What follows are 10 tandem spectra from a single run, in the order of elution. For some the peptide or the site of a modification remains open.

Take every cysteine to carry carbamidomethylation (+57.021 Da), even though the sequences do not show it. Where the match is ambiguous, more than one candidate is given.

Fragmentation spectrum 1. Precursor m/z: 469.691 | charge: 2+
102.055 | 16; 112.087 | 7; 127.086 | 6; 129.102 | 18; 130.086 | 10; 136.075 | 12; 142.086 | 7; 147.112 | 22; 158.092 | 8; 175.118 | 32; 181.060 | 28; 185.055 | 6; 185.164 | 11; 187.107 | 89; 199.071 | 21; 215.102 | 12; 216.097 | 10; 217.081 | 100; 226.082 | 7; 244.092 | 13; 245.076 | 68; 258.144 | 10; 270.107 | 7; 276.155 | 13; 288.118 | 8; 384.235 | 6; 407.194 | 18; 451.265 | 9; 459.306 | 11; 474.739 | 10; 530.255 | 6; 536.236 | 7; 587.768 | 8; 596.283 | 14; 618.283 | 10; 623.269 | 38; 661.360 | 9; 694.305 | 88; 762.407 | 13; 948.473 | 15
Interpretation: DEASEMEK (99%)
Calculated monoisotopic mass: 937.3699 Da
Assignments:
102.055: imm. E
129.102: y1-H2O
130.086: y1-NH3
147.112: y1
217.081: a2
245.076: b2
258.144: y2-H2O
276.155: y2
288.118: a3
407.194: y3
536.236: y4
623.269: y5
694.305: y6

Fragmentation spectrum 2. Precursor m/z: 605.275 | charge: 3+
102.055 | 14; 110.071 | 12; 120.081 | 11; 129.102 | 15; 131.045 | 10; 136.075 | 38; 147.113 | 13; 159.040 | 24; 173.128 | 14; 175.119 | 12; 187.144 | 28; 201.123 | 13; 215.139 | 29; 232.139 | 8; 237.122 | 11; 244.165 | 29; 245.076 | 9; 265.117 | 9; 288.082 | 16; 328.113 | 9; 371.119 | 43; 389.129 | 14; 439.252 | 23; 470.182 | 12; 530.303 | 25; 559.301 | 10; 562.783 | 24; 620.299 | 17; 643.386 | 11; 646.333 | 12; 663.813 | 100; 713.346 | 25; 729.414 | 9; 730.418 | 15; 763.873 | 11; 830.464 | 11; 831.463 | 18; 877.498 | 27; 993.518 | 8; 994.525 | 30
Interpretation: (carb)-DETVSDCSPHIANIGR (99%)
Calculated monoisotopic mass: 1812.8061 Da
Assignments:
102.055: imm. E
110.071: imm. H
131.045: a1
159.040: b1
173.128: int. TV-CO
175.119: y1
201.123: int. TV
232.139: y2
288.082: b2
371.119: b3-H2O
389.129: b3
439.252: y8^2+
470.182: b4-H2O
530.303: y5
562.783: y10^2+
620.299: y11^2+
643.386: y6
663.813: y12^2+
713.346: y13^2+
763.873: y14^2+
877.498: y8

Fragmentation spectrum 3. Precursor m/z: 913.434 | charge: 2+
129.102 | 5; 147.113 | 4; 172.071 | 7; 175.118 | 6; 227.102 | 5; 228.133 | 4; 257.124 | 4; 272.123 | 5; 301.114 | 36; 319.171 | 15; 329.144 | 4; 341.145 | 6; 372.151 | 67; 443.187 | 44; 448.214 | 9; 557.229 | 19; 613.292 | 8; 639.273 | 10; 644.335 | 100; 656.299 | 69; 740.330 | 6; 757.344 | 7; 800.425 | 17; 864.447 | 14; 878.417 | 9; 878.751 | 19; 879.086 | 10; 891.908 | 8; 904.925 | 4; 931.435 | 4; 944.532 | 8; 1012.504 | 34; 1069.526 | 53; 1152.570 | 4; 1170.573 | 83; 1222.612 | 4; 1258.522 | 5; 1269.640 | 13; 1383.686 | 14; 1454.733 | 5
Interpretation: (carb)-GAEAANVTGPDGVPVEGSR (99%)
Calculated monoisotopic mass: 1824.8602 Da
Assignments:
172.071: b2
175.118: y1
257.124: int. AAN
272.123: int. AEA
301.114: b3
319.171: y3
372.151: b4
443.187: b5
448.214: y4
557.229: b6
639.273: b7-NH3
644.335: y6
656.299: b7
757.344: b8
800.425: y8
904.925: precursor-NH3^2+
1012.504: y10
1069.526: y11
1152.570: y12-H2O
1170.573: y12
1269.640: y13
1383.686: y14
1454.733: y15

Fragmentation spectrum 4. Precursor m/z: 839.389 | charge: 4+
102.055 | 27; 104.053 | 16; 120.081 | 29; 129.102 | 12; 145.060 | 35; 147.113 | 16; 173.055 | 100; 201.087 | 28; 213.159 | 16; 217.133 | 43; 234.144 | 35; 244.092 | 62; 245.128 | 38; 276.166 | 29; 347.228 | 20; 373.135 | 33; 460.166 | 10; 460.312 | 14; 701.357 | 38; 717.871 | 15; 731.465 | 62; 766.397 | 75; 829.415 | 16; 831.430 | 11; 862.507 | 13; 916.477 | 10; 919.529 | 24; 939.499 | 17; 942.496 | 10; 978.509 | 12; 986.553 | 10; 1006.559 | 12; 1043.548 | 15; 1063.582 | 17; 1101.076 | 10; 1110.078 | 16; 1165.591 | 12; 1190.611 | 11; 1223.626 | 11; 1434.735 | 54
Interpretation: (carb)-EAESCDCLQGFQLTHSLGGGTGSGMGTLLLSK (45%); else (carb)-EAESCDCLQGFQLTHSLGGGTGSGMGTLLISK (45%)
Assignments under the best match:
102.055: imm. E
104.053: imm. M
120.081: imm. F
129.102: y1-H2O
145.060: a1
147.113: y1
173.055: b1
201.087: int. AE
234.144: y2
244.092: b2
347.228: y3
373.135: b3
460.166: b4
460.312: y4
731.465: y7
862.507: y8
919.529: y9
1006.559: y10
1063.582: y11
1101.076: y23-H2O^2+
1110.078: y23^2+
1165.591: y24-NH3^2+

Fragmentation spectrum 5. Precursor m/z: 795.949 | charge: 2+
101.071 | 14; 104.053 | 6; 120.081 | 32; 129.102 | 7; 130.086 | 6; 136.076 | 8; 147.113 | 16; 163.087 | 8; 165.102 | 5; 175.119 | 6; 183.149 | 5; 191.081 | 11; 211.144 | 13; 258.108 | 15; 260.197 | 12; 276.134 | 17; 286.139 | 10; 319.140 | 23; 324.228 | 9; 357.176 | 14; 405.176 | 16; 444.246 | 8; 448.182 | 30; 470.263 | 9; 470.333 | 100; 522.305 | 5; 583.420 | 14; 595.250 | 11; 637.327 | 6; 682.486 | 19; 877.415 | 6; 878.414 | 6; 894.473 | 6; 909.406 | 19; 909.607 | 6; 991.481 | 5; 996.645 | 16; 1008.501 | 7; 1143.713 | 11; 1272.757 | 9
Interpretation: (carb)-FQEFSNIVIPLIK (99%)
Calculated monoisotopic mass: 1589.8817 Da
Assignments:
101.071: imm. Q
120.081: imm. F
129.102: y1-H2O
130.086: y1-NH3
147.113: y1
163.087: a1
183.149: int. IP-CO
191.081: b1
211.144: int. IP
258.108: int. QE
260.197: y2
319.140: b2
324.228: int. IPL
405.176: int. QEF
448.182: b3
470.333: y4
583.420: y5
595.250: b4
682.486: y6
909.406: b7
909.607: y8
996.645: y9
1143.713: y10
1272.757: y11

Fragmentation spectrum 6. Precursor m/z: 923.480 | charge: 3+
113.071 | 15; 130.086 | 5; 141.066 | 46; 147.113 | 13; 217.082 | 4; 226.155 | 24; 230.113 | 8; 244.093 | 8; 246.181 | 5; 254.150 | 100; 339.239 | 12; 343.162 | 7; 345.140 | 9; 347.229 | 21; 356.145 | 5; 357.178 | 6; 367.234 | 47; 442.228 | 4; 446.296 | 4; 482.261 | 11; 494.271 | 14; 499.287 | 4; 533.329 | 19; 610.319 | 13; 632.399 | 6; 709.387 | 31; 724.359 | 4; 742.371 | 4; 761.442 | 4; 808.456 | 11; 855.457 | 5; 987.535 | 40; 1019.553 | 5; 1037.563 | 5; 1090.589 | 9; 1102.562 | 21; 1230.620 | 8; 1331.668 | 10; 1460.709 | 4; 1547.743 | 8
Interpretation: (carb)-PLIDQVVQTALSETQDPEEVSVTVK (99%)
Calculated monoisotopic mass: 2767.4127 Da
Assignments:
113.071: a1
130.086: y1-NH3
141.066: b1
147.113: y1
217.082: int. SE
226.155: a2
230.113: int. QT
244.093: int. DQ
246.181: y2
254.150: b2
339.239: a3
343.162: int. DQV
345.140: int. TQD
347.229: y3
356.145: int. PEE
357.178: int. IDQ
367.234: b3
442.228: int. DQVV
446.296: y4
482.261: b4
494.271: y9^2+
533.329: y5
610.319: b5
632.399: y6
709.387: b6
761.442: y7
808.456: b7
987.535: y9
1019.553: b9-H2O
1037.563: b9
1090.589: b10-H2O
1102.562: y10
1230.620: y11
1331.668: y12
1460.709: y13
1547.743: y14

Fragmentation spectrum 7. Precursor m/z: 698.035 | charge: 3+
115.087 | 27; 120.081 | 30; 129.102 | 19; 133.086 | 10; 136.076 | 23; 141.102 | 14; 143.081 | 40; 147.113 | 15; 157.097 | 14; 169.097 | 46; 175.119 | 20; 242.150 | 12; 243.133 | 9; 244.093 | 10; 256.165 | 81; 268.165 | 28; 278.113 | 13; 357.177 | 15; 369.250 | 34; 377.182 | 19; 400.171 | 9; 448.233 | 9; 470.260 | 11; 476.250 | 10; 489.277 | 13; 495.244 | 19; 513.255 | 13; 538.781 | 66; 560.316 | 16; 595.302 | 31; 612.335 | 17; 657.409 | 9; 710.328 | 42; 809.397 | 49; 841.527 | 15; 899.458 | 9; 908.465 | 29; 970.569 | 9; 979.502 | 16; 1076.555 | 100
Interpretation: (carb)-VILQDFTGVPAVVDFAAMR (99%)
Calculated monoisotopic mass: 2091.0823 Da
Assignments:
115.087: a1
120.081: imm. F
129.102: int. GV-CO
141.102: int. PA-CO
143.081: b1
157.097: int. GV
169.097: int. PA
175.119: y1
242.150: int. LQ
244.093: int. QD
256.165: b2
268.165: int. VPA
357.177: int. LQD
369.250: b3
448.233: y4
470.260: int. ILQD
538.781: y10^2+
595.302: y5
612.335: b5
710.328: y6
809.397: y7
899.458: b8-H2O
908.465: y8
979.502: y9
1076.555: y10

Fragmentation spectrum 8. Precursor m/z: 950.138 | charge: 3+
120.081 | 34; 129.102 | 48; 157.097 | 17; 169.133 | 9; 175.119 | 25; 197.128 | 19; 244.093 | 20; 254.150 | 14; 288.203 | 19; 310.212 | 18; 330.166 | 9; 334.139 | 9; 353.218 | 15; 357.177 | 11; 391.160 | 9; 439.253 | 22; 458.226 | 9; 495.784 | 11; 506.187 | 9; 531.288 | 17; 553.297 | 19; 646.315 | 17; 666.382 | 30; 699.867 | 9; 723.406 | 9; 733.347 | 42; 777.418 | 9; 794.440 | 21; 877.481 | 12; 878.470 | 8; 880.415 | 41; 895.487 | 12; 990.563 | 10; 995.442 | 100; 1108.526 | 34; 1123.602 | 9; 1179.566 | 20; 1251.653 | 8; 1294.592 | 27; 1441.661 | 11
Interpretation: (carb)-IPVIENLGATLDQFDAIDFSDNEIR (99%)
Calculated monoisotopic mass: 2847.3927 Da
Assignments:
120.081: imm. F
129.102: a1
157.097: b1
169.133: int. PV-CO
175.119: y1
197.128: int. PV
244.093: int. EN
254.150: b2
288.203: y2
310.212: int. PVI
330.166: int. TLD
334.139: int. FDA
353.218: b3
357.177: int. IEN
391.160: int. DQF
439.253: int. PVIE
458.226: int. TLDQ
506.187: int. DQFD
531.288: y4
553.297: int. PVIEN
646.315: y5
666.382: int. PVIENL
733.347: y6
880.415: y7
995.442: y8
1108.526: y9
1179.566: y10
1294.592: y11
1441.661: y12

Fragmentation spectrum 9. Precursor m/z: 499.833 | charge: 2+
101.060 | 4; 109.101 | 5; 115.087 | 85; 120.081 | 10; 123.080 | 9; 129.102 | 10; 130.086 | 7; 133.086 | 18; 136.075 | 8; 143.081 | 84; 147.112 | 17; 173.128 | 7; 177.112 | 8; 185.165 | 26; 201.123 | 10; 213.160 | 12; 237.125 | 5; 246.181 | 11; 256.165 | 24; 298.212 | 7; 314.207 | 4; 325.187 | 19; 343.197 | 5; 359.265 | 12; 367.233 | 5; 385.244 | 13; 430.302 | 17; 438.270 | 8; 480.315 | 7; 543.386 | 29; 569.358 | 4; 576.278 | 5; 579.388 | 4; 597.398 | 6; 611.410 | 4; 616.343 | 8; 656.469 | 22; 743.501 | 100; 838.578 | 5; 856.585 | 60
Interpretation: (carb)-VLSLLALVK (99%)
Calculated monoisotopic mass: 997.6536 Da
Assignments:
115.087: a1
129.102: y1-H2O
130.086: y1-NH3
143.081: b1
147.112: y1
173.128: int. LS-CO
185.165: int. LV-CO
201.123: int. LS
213.160: int. LV
246.181: y2
256.165: b2
298.212: int. LLA
314.207: int. LSL
325.187: b3-H2O
343.197: b3
359.265: y3
385.244: int. SLLA
430.302: y4
438.270: b4-H2O
543.386: y5
656.469: y6
743.501: y7
838.578: y8-H2O
856.585: y8

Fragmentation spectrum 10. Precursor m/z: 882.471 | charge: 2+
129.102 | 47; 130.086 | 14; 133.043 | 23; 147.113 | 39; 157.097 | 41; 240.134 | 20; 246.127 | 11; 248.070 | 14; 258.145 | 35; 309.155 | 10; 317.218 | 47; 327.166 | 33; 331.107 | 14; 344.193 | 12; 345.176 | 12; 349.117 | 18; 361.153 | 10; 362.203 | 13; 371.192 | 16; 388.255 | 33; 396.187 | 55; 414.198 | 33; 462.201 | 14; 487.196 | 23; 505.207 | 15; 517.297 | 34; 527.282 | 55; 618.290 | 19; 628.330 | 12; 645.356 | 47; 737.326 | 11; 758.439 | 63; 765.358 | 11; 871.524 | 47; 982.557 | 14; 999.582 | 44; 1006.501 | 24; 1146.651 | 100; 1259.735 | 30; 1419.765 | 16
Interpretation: (carb)-ITSCIFQLLQEAGIK (99%)
Calculated monoisotopic mass: 1762.9288 Da
Assignments:
129.102: a1
130.086: y1-NH3
133.043: imm. C(cam)
147.113: y1
157.097: b1
240.134: b2-H2O
248.070: int. SC
258.145: b2
317.218: y3
327.166: b3-H2O
331.107: int. TSC-H2O
345.176: b3
349.117: int. TSC
361.153: int. SCI
371.192: int. LQE
388.255: y4
462.201: int. TSCI
487.196: b4-H2O
505.207: b4
517.297: y5
618.290: b5
628.330: y6-NH3
645.356: y6
758.439: y7
765.358: b6
871.524: y8
982.557: y9-NH3
999.582: y9
1006.501: b8
1146.651: y10
1259.735: y11
1419.765: y12

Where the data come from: The sample comes from Homo sapiens. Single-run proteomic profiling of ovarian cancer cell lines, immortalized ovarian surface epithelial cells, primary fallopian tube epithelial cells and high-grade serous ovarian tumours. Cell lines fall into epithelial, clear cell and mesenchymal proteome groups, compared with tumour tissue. Sample conditions: material: cell line; strain: 59M. Digestion enzyme: trypsin. Fragmented by HCD.